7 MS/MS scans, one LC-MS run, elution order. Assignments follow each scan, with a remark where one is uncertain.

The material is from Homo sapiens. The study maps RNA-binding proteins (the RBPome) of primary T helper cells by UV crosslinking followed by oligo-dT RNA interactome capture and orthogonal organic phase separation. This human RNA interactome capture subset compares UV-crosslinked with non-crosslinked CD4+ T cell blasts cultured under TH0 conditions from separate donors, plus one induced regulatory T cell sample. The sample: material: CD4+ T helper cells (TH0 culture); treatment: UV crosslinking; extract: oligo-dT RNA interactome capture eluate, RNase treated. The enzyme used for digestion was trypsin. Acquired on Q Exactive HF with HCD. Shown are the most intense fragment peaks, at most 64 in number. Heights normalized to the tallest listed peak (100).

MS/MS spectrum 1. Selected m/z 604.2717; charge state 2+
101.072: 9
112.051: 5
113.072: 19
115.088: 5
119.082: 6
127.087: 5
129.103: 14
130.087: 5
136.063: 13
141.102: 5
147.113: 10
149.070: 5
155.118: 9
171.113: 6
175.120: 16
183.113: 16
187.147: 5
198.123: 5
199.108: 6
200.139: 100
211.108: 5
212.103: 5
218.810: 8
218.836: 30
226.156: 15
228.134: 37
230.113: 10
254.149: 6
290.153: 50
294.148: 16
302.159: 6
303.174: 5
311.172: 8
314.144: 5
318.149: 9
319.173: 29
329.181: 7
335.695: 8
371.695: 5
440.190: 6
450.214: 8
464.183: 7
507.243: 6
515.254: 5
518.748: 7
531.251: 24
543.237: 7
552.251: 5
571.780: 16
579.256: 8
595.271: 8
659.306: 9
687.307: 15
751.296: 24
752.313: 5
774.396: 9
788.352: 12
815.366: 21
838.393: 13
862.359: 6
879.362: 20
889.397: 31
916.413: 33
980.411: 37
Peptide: NLTQD[Carbamidomethyl]EM[Oxidation]QR
Chance of being right: 0.70
Also possible: another sequence or form, probability 0.30
Peak labels:
101.072: 9 immonium Q
112.051: 5 ?
113.072: 19 ?
115.088: 5 ?
119.082: 6 ?
127.087: 5 ?
129.103: 14 ?
130.087: 5 ?
136.063: 13 ?
141.102: 5 ?
147.113: 10 ?
149.070: 5 ?
155.118: 9 ?
171.113: 6 ?
175.120: 16 y1
183.113: 16 ?
187.147: 5 ?
198.123: 5 ?
199.108: 6 ?
200.139: 100 a2
211.108: 5 b2-NH3
212.103: 5 ?
218.810: 8 ?
218.836: 30 ?
226.156: 15 ?
228.134: 37 b2
230.113: 10 ?
254.149: 6 ?
290.153: 50 ?
294.148: 16 ?
302.159: 6 ?
303.174: 5 y2
311.172: 8 b3-H2O
314.144: 5 ?
318.149: 9 ?
319.173: 29 ?
329.181: 7 b3
335.695: 8 ?
371.695: 5 ?
440.190: 6 y6(2+)
450.214: 8 y3
464.183: 7 ?
507.243: 6 ?
515.254: 5 y4-CH4SO
518.748: 7 ?
531.251: 24 ?
543.237: 7 ?
552.251: 5 ?
571.780: 16 ?
579.256: 8 y4
595.271: 8 parent-H2O(2+)
659.306: 9 ?
687.307: 15 y5-CH4SO
751.296: 24 y5
752.313: 5 ?
774.396: 9 ?
788.352: 12 ?
815.366: 21 y6-CH4SO
838.393: 13 ?
862.359: 6 ?
879.362: 20 y6
889.397: 31 ?
916.413: 33 y7-CH4SO
980.411: 37 y7

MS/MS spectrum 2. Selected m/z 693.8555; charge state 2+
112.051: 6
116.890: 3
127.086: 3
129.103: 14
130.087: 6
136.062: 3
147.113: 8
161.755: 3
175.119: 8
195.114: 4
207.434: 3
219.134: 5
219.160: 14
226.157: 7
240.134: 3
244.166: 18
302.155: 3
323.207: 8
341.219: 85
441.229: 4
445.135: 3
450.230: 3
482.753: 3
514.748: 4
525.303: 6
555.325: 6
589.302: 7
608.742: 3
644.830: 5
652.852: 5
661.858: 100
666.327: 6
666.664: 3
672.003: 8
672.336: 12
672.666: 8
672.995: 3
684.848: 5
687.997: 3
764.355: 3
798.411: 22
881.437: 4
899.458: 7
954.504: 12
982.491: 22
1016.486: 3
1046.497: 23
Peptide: [Carbamidomethyl]-RIVEQDTM[Oxidation]PPK
Chance of being right: 0.45
Also possible: RIVE[Carbamidomethyl]QDTM[Oxidation]PPK, probability 0.25; another sequence or form, probability 0.30
Too few site-determining ions to place the modification firmly.
Peak labels for the first candidate:
112.051: 6 ?
116.890: 3 ?
127.086: 3 ?
129.103: 14 y1-H2O
130.087: 6 y1-NH3
136.062: 3 ?
147.113: 8 y1
161.755: 3 ?
175.119: 8 ?
195.114: 4 int(PP)
207.434: 3 ?
219.134: 5 ?
219.160: 14 ?
226.157: 7 y2-H2O
240.134: 3 ?
244.166: 18 y2
302.155: 3 ?
323.207: 8 y3-H2O
341.219: 85 y3
441.229: 4 b7-H2O(2+)
445.135: 3 ?
450.230: 3 b7(2+)
482.753: 3 ?
514.748: 4 b8-H2O(2+)
525.303: 6 y5-CH4SO
555.325: 6 b4
589.302: 7 y5
608.742: 3 ?
644.830: 5 ?
652.852: 5 ?
661.858: 100 parent-CH4SO(2+)
666.327: 6 ?
666.664: 3 ?
672.003: 8 ?
672.336: 12 ?
672.666: 8 ?
672.995: 3 ?
684.848: 5 parent-H2O(2+)
687.997: 3 ?
764.355: 3 ?
798.411: 22 b6
881.437: 4 ?
899.458: 7 b7
954.504: 12 ?
982.491: 22 b8-CH4SO
1016.486: 3 ?
1046.497: 23 b8

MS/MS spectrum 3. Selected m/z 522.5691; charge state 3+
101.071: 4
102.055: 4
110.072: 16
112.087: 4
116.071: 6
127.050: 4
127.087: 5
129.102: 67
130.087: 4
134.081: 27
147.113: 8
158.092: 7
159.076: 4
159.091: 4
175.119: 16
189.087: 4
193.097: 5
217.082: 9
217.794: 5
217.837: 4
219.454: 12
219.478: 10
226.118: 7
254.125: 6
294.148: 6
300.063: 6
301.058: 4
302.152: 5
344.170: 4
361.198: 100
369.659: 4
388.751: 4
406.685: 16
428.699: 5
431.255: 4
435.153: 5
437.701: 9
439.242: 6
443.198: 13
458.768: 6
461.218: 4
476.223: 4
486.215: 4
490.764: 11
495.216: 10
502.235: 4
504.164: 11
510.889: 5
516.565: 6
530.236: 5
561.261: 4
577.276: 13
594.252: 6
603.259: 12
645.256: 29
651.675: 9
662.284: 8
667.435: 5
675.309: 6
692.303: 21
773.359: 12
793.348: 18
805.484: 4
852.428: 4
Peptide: NRD[Carbamidomethyl]SDKTDTDWR
Chance of being right: 0.55
Also possible: [Carbamidomethyl]-NRDSDKTDTDWR, probability 0.15; another sequence or form, probability 0.30
Too few site-determining ions to place the modification firmly.
Peak labels for the first candidate:
101.071: 4 ?
102.055: 4 ?
110.072: 16 ?
112.087: 4 immonium R-NH3
116.071: 6 ?
127.050: 4 ?
127.087: 5 ?
129.102: 67 ?
130.087: 4 ?
134.081: 27 ?
147.113: 8 ?
158.092: 7 y1-NH3
159.076: 4 ?
159.091: 4 immonium W
175.119: 16 y1
189.087: 4 int(TD-CO)
193.097: 5 ?
217.082: 9 int(TD)
217.794: 5 ?
217.837: 4 ?
219.454: 12 ?
219.478: 10 ?
226.118: 7 ?
254.125: 6 b2-NH3
294.148: 6 ?
300.063: 6 ?
301.058: 4 ?
302.152: 5 ?
344.170: 4 y2-NH3
361.198: 100 y2
369.659: 4 ?
388.751: 4 ?
406.685: 16 ?
428.699: 5 b7-H2O(2+)
431.255: 4 ?
435.153: 5 ?
437.701: 9 b7(2+)
439.242: 6 ?
443.198: 13 b3
458.768: 6 ?
461.218: 4 y7(2+)
476.223: 4 y3
486.215: 4 b8-H2O(2+)
490.764: 11 ?
495.216: 10 b8(2+)
502.235: 4 a4
504.164: 11 ?
510.889: 5 ?
516.565: 6 parent-H2O(3+)
530.236: 5 b4
561.261: 4 ?
577.276: 13 y4
594.252: 6 b10-H2O(2+)
603.259: 12 b10(2+)
645.256: 29 b5
651.675: 9 ?
662.284: 8 ?
667.435: 5 ?
675.309: 6 ?
692.303: 21 y5
773.359: 12 b6
793.348: 18 y6
805.484: 4 ?
852.428: 4 ?

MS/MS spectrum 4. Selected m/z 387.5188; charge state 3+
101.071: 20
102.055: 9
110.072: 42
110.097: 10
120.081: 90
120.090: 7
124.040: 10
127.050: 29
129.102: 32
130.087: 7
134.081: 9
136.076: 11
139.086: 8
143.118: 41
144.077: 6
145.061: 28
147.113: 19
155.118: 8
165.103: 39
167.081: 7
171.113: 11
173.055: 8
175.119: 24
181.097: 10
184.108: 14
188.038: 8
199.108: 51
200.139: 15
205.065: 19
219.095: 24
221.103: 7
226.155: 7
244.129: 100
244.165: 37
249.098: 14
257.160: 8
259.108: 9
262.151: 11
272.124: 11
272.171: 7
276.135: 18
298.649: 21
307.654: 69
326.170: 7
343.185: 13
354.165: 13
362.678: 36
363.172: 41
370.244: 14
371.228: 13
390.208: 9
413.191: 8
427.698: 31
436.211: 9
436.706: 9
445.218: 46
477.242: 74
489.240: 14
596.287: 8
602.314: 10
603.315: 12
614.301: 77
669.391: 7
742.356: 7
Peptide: D[Carbamidomethyl]VFQHSQSR
Chance of being right: 0.45
Also possible: [Carbamidomethyl]-DVFQHSQSR, probability 0.40
Too few site-determining ions to place the modification firmly.
Peak labels for the first candidate:
101.071: 20 immonium Q
102.055: 9 ?
110.072: 42 immonium H
110.097: 10 ?
120.081: 90 immonium F
120.090: 7 ?
124.040: 10 ?
127.050: 29 ?
129.102: 32 ?
130.087: 7 ?
134.081: 9 ?
136.076: 11 ?
139.086: 8 ?
143.118: 41 ?
144.077: 6 ?
145.061: 28 a1
147.113: 19 ?
155.118: 8 ?
165.103: 39 ?
167.081: 7 ?
171.113: 11 ?
173.055: 8 ?
175.119: 24 y1
181.097: 10 ?
184.108: 14 ?
188.038: 8 ?
199.108: 51 ?
200.139: 15 ?
205.065: 19 ?
219.095: 24 ?
221.103: 7 ?
226.155: 7 ?
244.129: 100 a2
244.165: 37 ?
249.098: 14 ?
257.160: 8 ?
259.108: 9 ?
262.151: 11 y2
272.124: 11 b2
272.171: 7 ?
276.135: 18 int(FQ)
298.649: 21 y5-H2O(2+)
307.654: 69 y5(2+)
326.170: 7 ?
343.185: 13 ?
354.165: 13 ?
362.678: 36 y6-H2O(2+)
363.172: 41 y6-NH3(2+)
370.244: 14 ?
371.228: 13 ?
390.208: 9 y3
413.191: 8 int(FQH)
427.698: 31 ?
436.211: 9 y7-H2O(2+)
436.706: 9 y7-NH3(2+)
445.218: 46 y7(2+)
477.242: 74 y4
489.240: 14 ?
596.287: 8 y5-H2O
602.314: 10 ?
603.315: 12 ?
614.301: 77 y5
669.391: 7 ?
742.356: 7 y6

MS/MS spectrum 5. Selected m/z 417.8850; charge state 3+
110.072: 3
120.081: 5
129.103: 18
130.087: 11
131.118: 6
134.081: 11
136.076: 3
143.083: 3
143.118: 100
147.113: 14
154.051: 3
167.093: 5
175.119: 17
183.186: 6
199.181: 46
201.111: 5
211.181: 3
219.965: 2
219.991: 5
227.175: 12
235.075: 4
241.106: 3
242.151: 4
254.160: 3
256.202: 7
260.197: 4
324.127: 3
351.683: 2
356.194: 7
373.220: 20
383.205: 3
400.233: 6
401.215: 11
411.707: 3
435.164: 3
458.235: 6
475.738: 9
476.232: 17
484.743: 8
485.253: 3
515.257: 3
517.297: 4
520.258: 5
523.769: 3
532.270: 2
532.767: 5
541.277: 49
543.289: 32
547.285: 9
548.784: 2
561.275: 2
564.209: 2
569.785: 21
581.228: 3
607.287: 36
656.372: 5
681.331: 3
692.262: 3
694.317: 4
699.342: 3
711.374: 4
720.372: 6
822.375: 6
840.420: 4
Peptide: LPRE[Carbamidomethyl]PSNPER
Chance of being right: 0.25
Also possible: [Carbamidomethyl]-LPREPSNPER, probability 0.10; another sequence or form, probability 0.65
Too few site-determining ions to place the modification firmly.
Peak labels for the first candidate:
110.072: 3 ?
120.081: 5 ?
129.103: 18 ?
130.087: 11 ?
131.118: 6 ?
134.081: 11 ?
136.076: 3 ?
143.083: 3 ?
143.118: 100 ?
147.113: 14 ?
154.051: 3 ?
167.093: 5 ?
175.119: 17 y1
183.186: 6 ?
199.181: 46 ?
201.111: 5 y3(2+)
211.181: 3 ?
219.965: 2 ?
219.991: 5 ?
227.175: 12 ?
235.075: 4 ?
241.106: 3 ?
242.151: 4 ?
254.160: 3 ?
256.202: 7 ?
260.197: 4 ?
324.127: 3 ?
351.683: 2 ?
356.194: 7 ?
373.220: 20 ?
383.205: 3 y3-H2O
400.233: 6 ?
401.215: 11 y3
411.707: 3 ?
435.164: 3 ?
458.235: 6 ?
475.738: 9 ?
476.232: 17 ?
484.743: 8 ?
485.253: 3 ?
515.257: 3 y4
517.297: 4 ?
520.258: 5 ?
523.769: 3 ?
532.270: 2 ?
532.767: 5 ?
541.277: 49 ?
543.289: 32 ?
547.285: 9 ?
548.784: 2 ?
561.275: 2 y9-NH3(2+)
564.209: 2 ?
569.785: 21 y9(2+)
581.228: 3 ?
607.287: 36 ?
656.372: 5 ?
681.331: 3 y6-H2O
692.262: 3 ?
694.317: 4 ?
699.342: 3 y6
711.374: 4 ?
720.372: 6 b6-NH3
822.375: 6 ?
840.420: 4 ?

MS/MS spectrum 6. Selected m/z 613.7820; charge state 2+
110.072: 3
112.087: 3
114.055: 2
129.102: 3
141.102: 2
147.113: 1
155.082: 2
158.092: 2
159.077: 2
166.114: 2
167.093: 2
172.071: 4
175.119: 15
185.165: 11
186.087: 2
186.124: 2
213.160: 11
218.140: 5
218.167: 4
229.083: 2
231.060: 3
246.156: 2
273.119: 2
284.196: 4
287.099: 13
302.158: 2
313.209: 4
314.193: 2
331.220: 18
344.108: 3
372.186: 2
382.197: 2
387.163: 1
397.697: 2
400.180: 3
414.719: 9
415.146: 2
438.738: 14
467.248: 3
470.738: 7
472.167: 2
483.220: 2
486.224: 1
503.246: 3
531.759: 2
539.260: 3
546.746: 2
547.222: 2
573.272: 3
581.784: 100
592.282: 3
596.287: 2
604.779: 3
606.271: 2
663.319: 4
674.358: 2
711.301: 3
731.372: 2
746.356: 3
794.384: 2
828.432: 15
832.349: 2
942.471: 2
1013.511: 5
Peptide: [Carbamidomethyl]-GGDLM[Oxidation]AYDRR
Chance of being right: 0.70
Also possible: another sequence or form, probability 0.30
Peak labels:
110.072: 3 ?
112.087: 3 immonium R-NH3
114.055: 2 ?
129.102: 3 ?
141.102: 2 ?
147.113: 1 ?
155.082: 2 ?
158.092: 2 y1-NH3
159.077: 2 ?
166.114: 2 ?
167.093: 2 ?
172.071: 4 b2
175.119: 15 y1
185.165: 11 ?
186.087: 2 ?
186.124: 2 ?
213.160: 11 ?
218.140: 5 ?
218.167: 4 ?
229.083: 2 ?
231.060: 3 ?
246.156: 2 ?
273.119: 2 ?
284.196: 4 ?
287.099: 13 b3
302.158: 2 ?
313.209: 4 y2-H2O
314.193: 2 y2-NH3
331.220: 18 y2
344.108: 3 ?
372.186: 2 a4
382.197: 2 ?
387.163: 1 ?
397.697: 2 ?
400.180: 3 b4
414.719: 9 ?
415.146: 2 ?
438.738: 14 y7-CH4SO(2+)
467.248: 3 ?
470.738: 7 y7(2+)
472.167: 2 ?
483.220: 2 b5-CH4SO
486.224: 1 ?
503.246: 3 ?
531.759: 2 ?
539.260: 3 ?
546.746: 2 ?
547.222: 2 b5
573.272: 3 ?
581.784: 100 parent-CH4SO(2+)
592.282: 3 y4-NH3
596.287: 2 ?
604.779: 3 parent-H2O(2+)
606.271: 2 ?
663.319: 4 y5-NH3
674.358: 2 ?
711.301: 3 ?
731.372: 2 ?
746.356: 3 ?
794.384: 2 ?
828.432: 15 ?
832.349: 2 b8-CH4SO
942.471: 2 ?
1013.511: 5 ?

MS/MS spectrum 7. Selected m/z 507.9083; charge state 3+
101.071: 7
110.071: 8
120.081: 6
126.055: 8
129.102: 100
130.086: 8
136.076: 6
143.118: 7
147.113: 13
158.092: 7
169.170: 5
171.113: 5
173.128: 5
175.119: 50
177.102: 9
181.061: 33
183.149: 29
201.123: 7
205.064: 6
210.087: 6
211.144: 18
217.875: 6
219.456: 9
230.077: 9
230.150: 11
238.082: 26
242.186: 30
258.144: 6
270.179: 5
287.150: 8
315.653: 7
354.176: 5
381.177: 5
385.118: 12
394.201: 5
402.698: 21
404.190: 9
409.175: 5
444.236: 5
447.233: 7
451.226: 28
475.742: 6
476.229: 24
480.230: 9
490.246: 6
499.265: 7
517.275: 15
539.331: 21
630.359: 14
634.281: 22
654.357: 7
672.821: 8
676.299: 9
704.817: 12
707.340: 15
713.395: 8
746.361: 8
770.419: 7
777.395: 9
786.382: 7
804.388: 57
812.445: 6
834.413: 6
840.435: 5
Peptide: LGDLKE[Carbamidomethyl]EGDVM[Oxidation]DK
Chance of being right: 0.10
Also possible: LGD[Carbamidomethyl]LKEEGDVM[Oxidation]DK, probability 0.10; LGDLKEE[Carbamidomethyl]GDVM[Oxidation]DK, probability 0.05; LGDLKEEGD[Carbamidomethyl]VM[Oxidation]DK, probability 0.05; another sequence or form, probability 0.70
Too few site-determining ions to place the modification firmly.
Peak labels for the first candidate:
101.071: 7 ?
110.071: 8 ?
120.081: 6 ?
126.055: 8 ?
129.102: 100 y1-H2O
130.086: 8 y1-NH3
136.076: 6 ?
143.118: 7 a2
147.113: 13 y1
158.092: 7 ?
169.170: 5 ?
171.113: 5 b2
173.128: 5 ?
175.119: 50 ?
177.102: 9 ?
181.061: 33 ?
183.149: 29 ?
201.123: 7 ?
205.064: 6 ?
210.087: 6 ?
211.144: 18 ?
217.875: 6 ?
219.456: 9 ?
230.077: 9 ?
230.150: 11 ?
238.082: 26 ?
242.186: 30 ?
258.144: 6 a3
270.179: 5 ?
287.150: 8 ?
315.653: 7 ?
354.176: 5 ?
381.177: 5 ?
385.118: 12 ?
394.201: 5 ?
402.698: 21 ?
404.190: 9 ?
409.175: 5 y3
444.236: 5 ?
447.233: 7 ?
451.226: 28 ?
475.742: 6 ?
476.229: 24 ?
480.230: 9 ?
490.246: 6 ?
499.265: 7 ?
517.275: 15 ?
539.331: 21 ?
630.359: 14 ?
634.281: 22 ?
654.357: 7 ?
672.821: 8 y12-CH4SO(2+)
676.299: 9 ?
704.817: 12 y12(2+)
707.340: 15 ?
713.395: 8 ?
746.361: 8 ?
770.419: 7 ?
777.395: 9 ?
786.382: 7 ?
804.388: 57 ?
812.445: 6 ?
834.413: 6 ?
840.435: 5 ?